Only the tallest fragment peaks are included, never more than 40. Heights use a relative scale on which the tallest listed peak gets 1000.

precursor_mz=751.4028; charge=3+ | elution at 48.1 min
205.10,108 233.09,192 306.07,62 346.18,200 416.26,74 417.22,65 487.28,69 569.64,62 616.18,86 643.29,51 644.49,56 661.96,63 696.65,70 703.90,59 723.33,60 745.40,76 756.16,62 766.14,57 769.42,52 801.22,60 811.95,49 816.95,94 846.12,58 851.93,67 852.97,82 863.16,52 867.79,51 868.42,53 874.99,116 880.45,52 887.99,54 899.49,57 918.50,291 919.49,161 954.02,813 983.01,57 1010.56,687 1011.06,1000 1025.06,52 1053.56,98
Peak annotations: y4 416.26 | y5 +A 487.28 | y16²⁺ 874.99 | y17²⁺ +S 918.50 | y18²⁺ +A 954.02 | y19²⁺ +I 1010.56 | b2 +TM 233.09 | b3 +I 346.18 | b4 +A 417.22 | b19²⁺ 1025.06 | b20²⁺ +G 1053.56 | a2 205.10 | prec-H2O³⁺ 745.40 | y19²⁺ isotope 1011.06
ID: TMIASDTSGDYRKLLLAIVGQ 90%
Elemental formula: C98H166N26O32S | Share of listed intensity explained: 69% | From protein: Annexin A7 (Anxa7, Q07076) | Precursor neutral mass: 2251.187 Da

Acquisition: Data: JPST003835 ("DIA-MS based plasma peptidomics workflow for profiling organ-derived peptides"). Taxon: Mus musculus. A protease was not used on the sample before the peptides were measured. Spectrometer: timsTOF HT.